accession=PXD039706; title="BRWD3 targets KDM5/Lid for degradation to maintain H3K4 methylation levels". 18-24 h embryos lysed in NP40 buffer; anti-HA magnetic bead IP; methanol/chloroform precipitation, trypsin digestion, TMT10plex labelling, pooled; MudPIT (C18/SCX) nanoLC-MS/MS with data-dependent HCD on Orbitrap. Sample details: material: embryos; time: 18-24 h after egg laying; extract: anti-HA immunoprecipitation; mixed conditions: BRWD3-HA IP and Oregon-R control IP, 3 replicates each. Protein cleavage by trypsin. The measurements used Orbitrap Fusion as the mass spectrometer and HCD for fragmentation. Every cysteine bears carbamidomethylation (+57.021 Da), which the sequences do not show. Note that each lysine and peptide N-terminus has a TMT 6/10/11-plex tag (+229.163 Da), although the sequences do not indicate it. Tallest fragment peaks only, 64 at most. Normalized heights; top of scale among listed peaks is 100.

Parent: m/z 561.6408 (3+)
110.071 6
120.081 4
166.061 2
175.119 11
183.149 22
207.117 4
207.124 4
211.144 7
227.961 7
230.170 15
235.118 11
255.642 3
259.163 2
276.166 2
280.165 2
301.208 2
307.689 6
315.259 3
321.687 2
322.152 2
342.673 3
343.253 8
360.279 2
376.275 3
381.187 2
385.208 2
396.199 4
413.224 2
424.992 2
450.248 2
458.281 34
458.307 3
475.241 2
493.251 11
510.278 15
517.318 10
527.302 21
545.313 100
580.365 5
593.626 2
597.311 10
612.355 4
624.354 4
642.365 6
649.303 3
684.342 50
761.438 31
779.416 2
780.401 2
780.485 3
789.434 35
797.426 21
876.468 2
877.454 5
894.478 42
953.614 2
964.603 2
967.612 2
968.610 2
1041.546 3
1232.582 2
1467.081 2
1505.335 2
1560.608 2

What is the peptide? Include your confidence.
LDSPFPLSSPHTR
Est. probability: 0.99

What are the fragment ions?
110.071 H immonium, 120.081 F immonium, 175.119 y1, 183.149 int(PL-28), 207.117 y3^2+, 207.124 int(PH-28), 211.144 int(PL), 230.170 intact tag, 235.118 int(PH), 255.642 y4^2+, 276.166 y2, 315.259 a1, 322.152 int(SPH), 342.673 y6^2+, 343.253 b1, 385.208 int(PLSS), 396.199 y3-17, 413.224 y3, 458.281 b2, 493.251 y4-17, 510.278 y4, 517.318 a3, 527.302 b3-18, 545.313 b3, 597.311 y5, 624.354 b4-18, 642.365 b4, 684.342 y6, 761.438 a5, 779.416 y7-18, 780.401 y7-17, 789.434 b5, 797.426 y7, 876.468 y8-18, 877.454 y8-17, 894.478 y8, 1041.546 y9

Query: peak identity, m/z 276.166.
The signal at m/z 276.166 is annotated y2: the last 2 residues (TR), charge 1+.

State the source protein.
EG:8D8.1 protein (fs(1)N, O76904), residues 961 to 973.

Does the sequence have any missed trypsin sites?
Count: 0.